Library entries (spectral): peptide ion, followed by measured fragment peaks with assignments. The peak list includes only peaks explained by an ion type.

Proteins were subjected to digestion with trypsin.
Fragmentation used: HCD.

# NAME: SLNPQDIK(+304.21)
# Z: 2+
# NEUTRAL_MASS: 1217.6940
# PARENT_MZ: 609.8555
# Product m/z,I(rel),annotation
101.072,0.12,imm. Q
305.215,0.15,cleaved tag
315.167,0.05,b3+
412.220,0.15,b4+
451.320,1.00,y1+
564.405,0.50,y2+
655.306,0.08,b6+
679.432,0.45,y3+
789.482,0.05,y4-H2O+
790.464,0.15,y4-NH3+
807.490,0.25,y4+
Match confidence: 99%